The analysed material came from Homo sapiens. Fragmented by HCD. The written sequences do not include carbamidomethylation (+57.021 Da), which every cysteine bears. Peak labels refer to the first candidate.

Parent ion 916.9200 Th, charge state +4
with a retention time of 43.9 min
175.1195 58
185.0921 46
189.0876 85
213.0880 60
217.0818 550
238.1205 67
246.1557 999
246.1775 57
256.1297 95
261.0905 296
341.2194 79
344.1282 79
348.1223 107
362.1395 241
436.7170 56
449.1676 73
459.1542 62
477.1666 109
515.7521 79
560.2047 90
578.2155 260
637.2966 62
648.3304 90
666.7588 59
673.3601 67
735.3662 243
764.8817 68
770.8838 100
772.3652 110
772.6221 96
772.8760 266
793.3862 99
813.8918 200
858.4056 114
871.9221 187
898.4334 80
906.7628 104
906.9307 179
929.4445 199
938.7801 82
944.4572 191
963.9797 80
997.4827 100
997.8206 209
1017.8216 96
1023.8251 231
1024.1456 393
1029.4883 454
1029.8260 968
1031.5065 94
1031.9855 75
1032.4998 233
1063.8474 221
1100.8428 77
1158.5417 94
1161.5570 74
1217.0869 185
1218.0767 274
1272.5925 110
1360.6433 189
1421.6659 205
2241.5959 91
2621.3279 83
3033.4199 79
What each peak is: y1+ (175.1195), int(PS) (185.0921), a2+ (189.0876), b2+ (217.0818), int(PSA-H2O) (238.1205), y2+ (246.1557), int(PSA) (256.1297), int(EM) (261.0905), int(MET-H2O) (344.1282), b3+ (348.1223), int(MET) (362.1395), y8++ (436.7170), b4-H2O+ (459.1542), b4+ (477.1666), y10++ (515.7521), b5-H2O+ (560.2047), b5+ (578.2155), y6+ (648.3304), y7+ (735.3662), y17++ (813.8918), y19++ (906.9307), y9+ (929.4445), y30+++ (997.4827), y30+++ iso1 (997.8206), y31+++ (1029.8260), y12+ (1158.5417), y24++ (1217.0869), y13+ (1272.5925)
Peptide call: SEMETPSAIN(deam)GNPSWHLADSPAVNGATGHSSSLDAR
ID confidence: 80%
Close rivals: SEMETPSAINGN(deam)PSWHLADSPAVNGATGHSSSLDAR (15%)
From protein: Bcl-2-like protein 1 (BCL2L1, Q07817) | Organism: Homo sapiens